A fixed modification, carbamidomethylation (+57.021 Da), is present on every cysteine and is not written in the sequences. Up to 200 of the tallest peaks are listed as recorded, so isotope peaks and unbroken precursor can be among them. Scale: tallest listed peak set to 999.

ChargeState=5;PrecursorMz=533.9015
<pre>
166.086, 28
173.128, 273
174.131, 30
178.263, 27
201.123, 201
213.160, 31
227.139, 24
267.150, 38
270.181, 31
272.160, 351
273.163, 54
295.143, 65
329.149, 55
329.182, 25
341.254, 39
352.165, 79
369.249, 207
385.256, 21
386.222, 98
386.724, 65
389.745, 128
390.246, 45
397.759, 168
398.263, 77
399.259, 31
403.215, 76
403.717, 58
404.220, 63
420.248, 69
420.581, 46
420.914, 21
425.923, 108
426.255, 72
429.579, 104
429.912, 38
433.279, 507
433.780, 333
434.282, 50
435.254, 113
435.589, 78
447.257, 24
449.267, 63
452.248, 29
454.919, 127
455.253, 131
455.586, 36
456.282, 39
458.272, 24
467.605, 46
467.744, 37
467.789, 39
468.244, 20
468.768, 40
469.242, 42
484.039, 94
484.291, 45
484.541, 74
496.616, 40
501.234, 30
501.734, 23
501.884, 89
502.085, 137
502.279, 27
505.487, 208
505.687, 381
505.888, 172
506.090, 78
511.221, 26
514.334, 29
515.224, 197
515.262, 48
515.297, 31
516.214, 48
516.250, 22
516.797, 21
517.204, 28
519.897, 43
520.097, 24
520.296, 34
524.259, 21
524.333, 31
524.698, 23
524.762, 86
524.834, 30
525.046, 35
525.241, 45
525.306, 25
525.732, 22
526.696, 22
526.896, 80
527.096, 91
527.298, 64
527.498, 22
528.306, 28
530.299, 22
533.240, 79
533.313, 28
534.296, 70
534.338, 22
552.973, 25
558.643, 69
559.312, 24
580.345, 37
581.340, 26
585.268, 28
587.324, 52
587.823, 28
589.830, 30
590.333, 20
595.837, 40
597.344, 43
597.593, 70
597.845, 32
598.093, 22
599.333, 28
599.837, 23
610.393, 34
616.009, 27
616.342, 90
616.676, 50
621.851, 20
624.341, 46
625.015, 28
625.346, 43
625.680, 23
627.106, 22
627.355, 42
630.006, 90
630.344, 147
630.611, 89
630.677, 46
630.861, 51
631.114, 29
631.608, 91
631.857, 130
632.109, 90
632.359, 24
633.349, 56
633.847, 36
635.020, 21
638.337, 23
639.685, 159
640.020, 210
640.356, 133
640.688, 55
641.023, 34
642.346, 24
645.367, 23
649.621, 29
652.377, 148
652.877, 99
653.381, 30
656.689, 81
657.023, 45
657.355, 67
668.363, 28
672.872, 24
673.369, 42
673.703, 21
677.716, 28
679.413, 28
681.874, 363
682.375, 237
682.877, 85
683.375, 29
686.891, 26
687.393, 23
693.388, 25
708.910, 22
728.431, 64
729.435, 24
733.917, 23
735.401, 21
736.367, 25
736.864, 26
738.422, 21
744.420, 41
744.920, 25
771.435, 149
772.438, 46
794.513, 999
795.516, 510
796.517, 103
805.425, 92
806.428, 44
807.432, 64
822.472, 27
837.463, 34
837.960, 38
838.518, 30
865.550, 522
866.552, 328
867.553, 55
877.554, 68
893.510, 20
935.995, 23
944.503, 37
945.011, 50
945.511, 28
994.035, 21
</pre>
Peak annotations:
| m/z | ion |
|---|---|
| 166.086 | y1 |
| 389.745 | y7^2+ |
| 390.246 | y7^2+ isotope |
| 435.254 | b12^3+ |
| 435.589 | b12^3+ isotope |
| 447.257 | y8^2+ |
| 452.248 | y4 |
| 454.919 | y12^3+ |
| 455.253 | y12^3+ isotope |
| 455.586 | y12^3+ 2nd isotope |
| 467.605 | b13^3+ |
| 496.616 | b14^3+ |
| 505.487 | y22^5+ |
| 505.687 | y22^5+ isotope |
| 505.888 | y22^5+ 2nd isotope |
| 506.090 | y22^5+ 3rd isotope |
| 530.299 | precursor-H2O^5+ |
| 558.643 | b15^3+ |
| 580.345 | y5 |
| 587.324 | b11-NH3^2+ |
| 587.823 | b11-NH3^2+ isotope |
| 589.830 | y10^2+ |
| 590.333 | y10^2+ isotope |
| 595.837 | b11^2+ |
| 624.341 | y11-H2O^2+ |
| 630.006 | b17^3+ |
| 630.344 | b17^3+ isotope |
| 630.677 | b17^3+ 2nd isotope |
| 633.349 | y11^2+ |
| 633.847 | y11^2+ isotope |
| 652.377 | b12^2+ |
| 652.877 | b12^2+ isotope |
| 653.381 | b12^2+ 2nd isotope |
| 672.872 | y12-H2O^2+ |
| 679.413 | y6 |
| 681.874 | y12^2+ |
| 682.375 | y12^2+ isotope |
| 682.877 | y12^2+ 2nd isotope |
| 683.375 | y12^2+ 3rd isotope |
| 738.422 | y13^2+ |
| 744.420 | b14^2+ |
| 744.920 | b14^2+ isotope |
| 837.463 | b15^2+ |
| 837.960 | b15^2+ isotope |
| 893.510 | y8 |
| 935.995 | b17-NH3^2+ |
| 944.503 | b17^2+ |
| 945.011 | b17^2+ isotope |
| 945.511 | b17^2+ 2nd isotope |
| 994.035 | b18^2+ |
Plausible peptides: {"AAHLKANDKIQLPSWVDVVKTGKF": "probable"}
Elemental formula: C123H197N33O33
Calculated mass: 2664.4752 Da
Mass error: -1.5 ppm
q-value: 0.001
Protein: Small ribosomal subunit protein eS19 (CHLRE_02g106600v5, A8I403)
Position in protein: 22-45

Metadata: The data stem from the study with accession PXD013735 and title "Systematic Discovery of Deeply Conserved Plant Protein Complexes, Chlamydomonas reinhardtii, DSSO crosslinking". The sample was taken from Chlamydomonas reinhardtii. Experimental condition: run type: fraction series; strain: UTEX 90; material: whole-cell native extract; treatment: DSSO crosslinking (0.5 mM, 1 hour); extract: size exclusion chromatography fraction of native extract; fraction: SEC fraction 6. Digestion protease: chymotrypsin. The instrument in this experiment was Orbitrap Fusion Lumos; ions were fragmented by CID.